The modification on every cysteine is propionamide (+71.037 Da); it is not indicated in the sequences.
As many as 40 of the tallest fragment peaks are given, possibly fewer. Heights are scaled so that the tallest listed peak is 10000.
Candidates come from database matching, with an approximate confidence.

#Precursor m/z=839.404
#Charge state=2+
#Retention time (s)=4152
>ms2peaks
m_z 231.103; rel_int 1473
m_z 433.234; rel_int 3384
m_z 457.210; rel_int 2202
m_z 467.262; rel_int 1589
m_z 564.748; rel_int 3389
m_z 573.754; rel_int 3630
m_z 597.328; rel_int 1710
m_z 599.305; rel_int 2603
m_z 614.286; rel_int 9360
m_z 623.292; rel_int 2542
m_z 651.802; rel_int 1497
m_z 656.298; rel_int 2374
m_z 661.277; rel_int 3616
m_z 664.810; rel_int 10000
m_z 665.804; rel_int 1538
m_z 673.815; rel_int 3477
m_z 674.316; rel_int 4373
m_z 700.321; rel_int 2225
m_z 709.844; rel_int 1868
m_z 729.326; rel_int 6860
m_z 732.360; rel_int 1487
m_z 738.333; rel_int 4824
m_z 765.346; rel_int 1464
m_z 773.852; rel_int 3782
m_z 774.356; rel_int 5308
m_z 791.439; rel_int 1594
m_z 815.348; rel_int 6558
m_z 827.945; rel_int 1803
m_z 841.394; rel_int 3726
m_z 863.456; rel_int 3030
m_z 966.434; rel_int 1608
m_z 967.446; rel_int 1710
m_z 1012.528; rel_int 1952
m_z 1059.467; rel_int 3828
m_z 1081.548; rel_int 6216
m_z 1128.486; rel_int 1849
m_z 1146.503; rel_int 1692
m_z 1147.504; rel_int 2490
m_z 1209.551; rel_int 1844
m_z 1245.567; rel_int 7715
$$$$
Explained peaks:
433.234,y4
564.748,b10-H2O 2+
573.754,b10 2+
614.286,b11-H2O 2+
623.292,b11 2+
664.810,b12-H2O 2+
673.815,b12 2+
674.316,b12 2+ isotope
700.321,b6
729.326,b13-H2O 2+
738.333,b13 2+
765.346,b14-NH3 2+
773.852,b14 2+
774.356,b14 2+ isotope
815.348,b7
863.456,y8
1059.467,b9
1128.486,b10-H2O
1146.503,b10
1245.567,b11
Matches:
* RPSANCDPFSVTEAL (0.99)
Formula: C71H112N20O25S
Calculated mass: 1676.7828 Da
Matched intensity: 67%
Backbone bonds with an ion: 8 of 14
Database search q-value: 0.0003
Taxon: Homo sapiens
Observed mass: 1676.793 Da

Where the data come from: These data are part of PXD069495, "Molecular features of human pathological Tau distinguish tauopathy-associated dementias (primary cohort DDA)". The sample under study is from Homo sapiens. Sample details: material: cerebral cortex; clinical group: chronic traumatic encephalopathy; extract: sarkosyl-insoluble fraction. Peptides were generated by digestion with trypsin. The spectra were recorded on timsTOF Pro.